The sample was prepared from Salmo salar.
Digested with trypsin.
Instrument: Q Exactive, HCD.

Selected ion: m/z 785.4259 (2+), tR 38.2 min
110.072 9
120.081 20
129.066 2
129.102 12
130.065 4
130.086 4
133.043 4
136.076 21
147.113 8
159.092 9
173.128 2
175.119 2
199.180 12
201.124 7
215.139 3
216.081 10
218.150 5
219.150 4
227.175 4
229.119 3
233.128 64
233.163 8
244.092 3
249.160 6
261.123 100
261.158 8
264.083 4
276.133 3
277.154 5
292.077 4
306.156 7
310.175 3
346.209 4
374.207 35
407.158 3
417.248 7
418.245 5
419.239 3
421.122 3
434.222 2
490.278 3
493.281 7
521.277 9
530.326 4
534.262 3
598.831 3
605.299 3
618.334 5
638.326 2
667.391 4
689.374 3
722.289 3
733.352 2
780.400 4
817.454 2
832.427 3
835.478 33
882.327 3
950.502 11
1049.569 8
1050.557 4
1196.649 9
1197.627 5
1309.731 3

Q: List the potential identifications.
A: PYIFVDPAHIAQAK
Confidence in the match: 99%

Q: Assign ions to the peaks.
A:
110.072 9 imm H
120.081 20 imm F
129.066 2 ?
129.102 12 y1-H2O
130.065 4 ?
130.086 4 y1-NH3
133.043 4 ?
136.076 21 imm Y
147.113 8 y1
159.092 9 ?
173.128 2 ?
175.119 2 ?
199.180 12 ?
201.124 7 y2-NH3
215.139 3 ?
216.081 10 ?
218.150 5 y2
219.150 4 ?
227.175 4 ?
229.119 3 ?
233.128 64 a2
233.163 8 int. IF-CO
244.092 3 ?
249.160 6 int. YI-CO
261.123 100 b2
261.158 8 int. IF
264.083 4 ?
276.133 3 ?
277.154 5 int. YI
292.077 4 ?
306.156 7 int. PAH
310.175 3 ?
346.209 4 y3
374.207 35 b3
407.158 3 ?
417.248 7 y4
418.245 5 y8 2+
419.239 3 int. PAHI
421.122 3 ?
434.222 2 ?
490.278 3 int. PAHIA
493.281 7 a4
521.277 9 b4
530.326 4 y5
534.262 3 ?
598.831 3 y11 2+
605.299 3 ?
618.334 5 int. PAHIAQ
638.326 2 ?
667.391 4 y6
689.374 3 ?
722.289 3 ?
733.352 2 ?
780.400 4 ?
817.454 2 ?
832.427 3 b7
835.478 33 y8
882.327 3 ?
950.502 11 y9
1049.569 8 y10
1050.557 4 ?
1196.649 9 y11
1197.627 5 ?
1309.731 3 y12

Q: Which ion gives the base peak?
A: At m/z 261.123 the ion is b2, which denotes the first 2 residues (PY), charge 1+.

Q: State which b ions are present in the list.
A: b2, b3, b4 and b7.